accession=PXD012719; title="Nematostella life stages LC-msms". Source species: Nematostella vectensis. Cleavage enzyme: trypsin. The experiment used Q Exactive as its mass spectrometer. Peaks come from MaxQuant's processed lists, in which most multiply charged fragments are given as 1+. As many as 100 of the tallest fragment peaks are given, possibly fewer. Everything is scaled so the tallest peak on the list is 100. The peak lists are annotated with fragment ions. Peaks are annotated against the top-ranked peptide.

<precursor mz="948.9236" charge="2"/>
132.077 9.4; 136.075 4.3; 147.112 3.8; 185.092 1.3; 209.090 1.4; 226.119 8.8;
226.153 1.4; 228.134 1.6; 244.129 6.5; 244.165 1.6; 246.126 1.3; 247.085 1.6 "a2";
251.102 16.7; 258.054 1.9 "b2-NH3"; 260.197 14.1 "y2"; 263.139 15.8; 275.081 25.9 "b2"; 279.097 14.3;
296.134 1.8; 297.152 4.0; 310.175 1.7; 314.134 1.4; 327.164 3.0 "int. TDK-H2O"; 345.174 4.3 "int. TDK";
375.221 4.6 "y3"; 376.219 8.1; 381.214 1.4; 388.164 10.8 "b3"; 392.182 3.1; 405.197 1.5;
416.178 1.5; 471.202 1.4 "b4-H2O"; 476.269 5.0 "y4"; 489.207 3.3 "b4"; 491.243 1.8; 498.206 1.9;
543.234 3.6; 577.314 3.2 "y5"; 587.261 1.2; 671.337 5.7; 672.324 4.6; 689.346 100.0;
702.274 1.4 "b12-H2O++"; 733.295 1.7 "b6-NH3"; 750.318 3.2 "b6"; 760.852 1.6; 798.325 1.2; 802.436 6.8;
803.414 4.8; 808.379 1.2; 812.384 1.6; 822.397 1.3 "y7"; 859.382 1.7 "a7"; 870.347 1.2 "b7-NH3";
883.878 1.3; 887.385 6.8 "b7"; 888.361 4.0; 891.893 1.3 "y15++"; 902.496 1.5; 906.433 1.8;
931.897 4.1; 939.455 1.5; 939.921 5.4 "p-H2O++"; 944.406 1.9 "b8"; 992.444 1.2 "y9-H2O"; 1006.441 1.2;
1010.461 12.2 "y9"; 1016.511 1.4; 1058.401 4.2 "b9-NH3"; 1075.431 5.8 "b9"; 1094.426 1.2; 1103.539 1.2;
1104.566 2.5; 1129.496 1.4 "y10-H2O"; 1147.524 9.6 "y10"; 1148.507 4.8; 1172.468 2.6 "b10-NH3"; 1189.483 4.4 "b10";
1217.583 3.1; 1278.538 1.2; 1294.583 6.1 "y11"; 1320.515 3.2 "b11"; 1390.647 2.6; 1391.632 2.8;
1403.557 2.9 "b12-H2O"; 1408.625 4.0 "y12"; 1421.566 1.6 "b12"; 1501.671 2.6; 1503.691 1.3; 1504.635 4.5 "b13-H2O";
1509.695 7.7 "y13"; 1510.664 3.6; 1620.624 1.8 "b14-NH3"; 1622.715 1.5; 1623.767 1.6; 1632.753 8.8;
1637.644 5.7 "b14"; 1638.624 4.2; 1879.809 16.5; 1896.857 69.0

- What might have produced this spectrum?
    NC(+57.02)LTNFHGMNMTTDKL (0.99)

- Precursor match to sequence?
  The m/z should be 948.9237 in theory, so the error is -0.1 ppm.

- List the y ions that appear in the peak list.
  y2, y3, y4, y5, y7, y9, y10, y11, y12, y13 and y15.